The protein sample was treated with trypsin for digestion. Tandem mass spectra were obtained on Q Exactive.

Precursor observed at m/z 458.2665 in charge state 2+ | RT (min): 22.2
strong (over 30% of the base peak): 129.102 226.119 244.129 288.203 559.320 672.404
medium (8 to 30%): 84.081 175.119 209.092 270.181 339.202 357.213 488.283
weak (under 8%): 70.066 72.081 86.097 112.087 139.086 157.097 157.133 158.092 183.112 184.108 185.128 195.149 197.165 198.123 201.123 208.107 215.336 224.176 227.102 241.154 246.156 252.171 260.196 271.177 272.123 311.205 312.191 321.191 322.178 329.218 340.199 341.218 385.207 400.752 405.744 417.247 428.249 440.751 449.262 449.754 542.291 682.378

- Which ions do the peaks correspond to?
  K-NH3 immonium = 84.081, L/I immonium = 86.097, R-NH3 immonium = 112.087, int. LA-CO = 157.133, y1-NH3 = 158.092, y1 = 175.119, int. LA = 185.128, b2-H2O = 226.119, b2-NH3 = 227.102, b2 = 244.129, y2-NH3 = 271.177, int. AAE = 272.123, y2 = 288.203, a3 = 329.218, b3-H2O = 339.202, b3 = 357.213, int. LAAE = 385.207, y7^2 = 400.752, y3 = 417.247, b4 = 428.249, precursor-H2O^2 = 449.262, precursor-NH3^2 = 449.754, y4 = 488.283, y5-NH3 = 542.291, y5 = 559.320, y6 = 672.404

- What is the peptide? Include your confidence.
  DKLAAELR (secure)

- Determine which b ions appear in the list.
  b2, b3 and b4.

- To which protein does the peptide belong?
  Transcriptional regulator (FRAAL4541, Q0RH50), residues 16 to 23.

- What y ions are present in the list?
  y1, y2, y3, y4, y5, y6 and y7.

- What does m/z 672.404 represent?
  That's y6 at m/z 672.404, in other words the last 6 residues (LAAELR), charge 1+.